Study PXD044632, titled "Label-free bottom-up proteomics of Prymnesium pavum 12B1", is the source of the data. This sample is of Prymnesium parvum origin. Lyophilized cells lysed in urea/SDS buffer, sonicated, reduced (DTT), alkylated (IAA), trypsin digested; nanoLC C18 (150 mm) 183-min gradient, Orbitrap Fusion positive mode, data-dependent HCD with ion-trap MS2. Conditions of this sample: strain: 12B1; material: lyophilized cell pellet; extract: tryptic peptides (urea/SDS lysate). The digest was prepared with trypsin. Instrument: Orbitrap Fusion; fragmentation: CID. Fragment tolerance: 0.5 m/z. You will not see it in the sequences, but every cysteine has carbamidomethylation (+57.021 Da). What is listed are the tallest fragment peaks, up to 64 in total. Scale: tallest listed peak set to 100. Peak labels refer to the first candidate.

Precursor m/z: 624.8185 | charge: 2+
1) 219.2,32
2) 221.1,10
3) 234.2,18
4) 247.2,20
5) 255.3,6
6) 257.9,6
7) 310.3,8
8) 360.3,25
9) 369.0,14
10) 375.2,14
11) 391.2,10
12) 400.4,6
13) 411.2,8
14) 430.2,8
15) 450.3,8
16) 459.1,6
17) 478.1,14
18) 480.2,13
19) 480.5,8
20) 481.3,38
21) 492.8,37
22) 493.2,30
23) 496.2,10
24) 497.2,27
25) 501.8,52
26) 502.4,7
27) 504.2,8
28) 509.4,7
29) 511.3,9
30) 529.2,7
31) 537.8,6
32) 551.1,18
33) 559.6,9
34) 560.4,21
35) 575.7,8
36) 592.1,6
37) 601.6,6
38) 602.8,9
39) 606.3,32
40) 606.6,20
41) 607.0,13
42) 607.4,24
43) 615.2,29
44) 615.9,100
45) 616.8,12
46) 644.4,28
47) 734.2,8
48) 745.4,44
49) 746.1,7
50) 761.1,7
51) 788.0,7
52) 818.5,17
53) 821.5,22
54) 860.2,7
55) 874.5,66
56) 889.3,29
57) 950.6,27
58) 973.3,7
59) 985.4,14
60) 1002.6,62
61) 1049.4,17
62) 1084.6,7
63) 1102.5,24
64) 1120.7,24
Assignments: 360.3 (y(3) +NVK); 497.2 (y(4) +H); 644.4 (y(5) +F); 745.4 (y(6) +T); 874.5 (y(7) +E); 1002.6 (y(8) +Q); 501.8 (y(8)++); 247.2 (b(2) +FV); 375.2 (b(3) +Q); 504.2 (b(4) +E); 889.3 (b(7) +TFH); 1102.5 (b(9) +NV); 219.2 (a(2)); 985.4 (b(8)-H2O or y(8)-NH3); 615.9 (prec-H2O++)
Top hit: FVQETFHNVK 99%
Modifications: none; Precursor error: -5.9 ppm; Share of listed intensity explained: 45%; Bond coverage: 7 of 9; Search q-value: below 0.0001; Source protein: Uncharacterized protein (AB1Y20_010594, A0AB34IRV4); Protein's organism: Prymnesium parvum